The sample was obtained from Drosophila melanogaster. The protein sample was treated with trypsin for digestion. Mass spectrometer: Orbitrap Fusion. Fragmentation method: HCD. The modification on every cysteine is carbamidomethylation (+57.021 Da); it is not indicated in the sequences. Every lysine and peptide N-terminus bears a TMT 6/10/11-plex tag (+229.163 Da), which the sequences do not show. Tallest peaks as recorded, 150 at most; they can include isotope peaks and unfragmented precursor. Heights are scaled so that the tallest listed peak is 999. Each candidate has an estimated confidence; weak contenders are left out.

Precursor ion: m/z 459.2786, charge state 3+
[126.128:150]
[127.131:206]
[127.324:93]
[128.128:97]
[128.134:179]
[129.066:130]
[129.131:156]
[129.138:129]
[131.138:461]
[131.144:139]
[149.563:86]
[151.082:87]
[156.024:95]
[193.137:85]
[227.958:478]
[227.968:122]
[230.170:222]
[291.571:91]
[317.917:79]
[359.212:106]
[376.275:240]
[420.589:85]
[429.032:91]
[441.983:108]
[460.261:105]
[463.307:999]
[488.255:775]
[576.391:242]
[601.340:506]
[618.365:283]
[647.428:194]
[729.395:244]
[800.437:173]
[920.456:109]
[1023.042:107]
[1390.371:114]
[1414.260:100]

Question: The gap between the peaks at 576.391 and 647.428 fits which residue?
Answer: The gap is 71.037, which matches alanine (A), residue mass 71.037.

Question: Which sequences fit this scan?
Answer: EELQALSK [confident, 99%]

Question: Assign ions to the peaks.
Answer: 376.275 = y1, 463.307 = y2, 576.391 = y3, 647.428 = y4, 359.212 = b1, 488.255 = b2, 601.340 = b3, 729.395 = b4, 800.437 = b5, 230.170 = tag ion, 126.128 = reporter ion, 127.131 = reporter ion, 128.128 = reporter ion, 128.134 = reporter ion, 129.131 = reporter ion, 129.138 = reporter ion, 131.138 = reporter ion, 131.144 = reporter ion

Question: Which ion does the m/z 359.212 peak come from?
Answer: The annotation at m/z 359.212 is b1, which stands for the first residue (E), charge 1+.

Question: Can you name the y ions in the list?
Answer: y1, y2, y3 and y4.

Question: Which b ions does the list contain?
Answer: b1, b2, b3, b4 and b5.

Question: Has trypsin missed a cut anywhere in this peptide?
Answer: None were missed.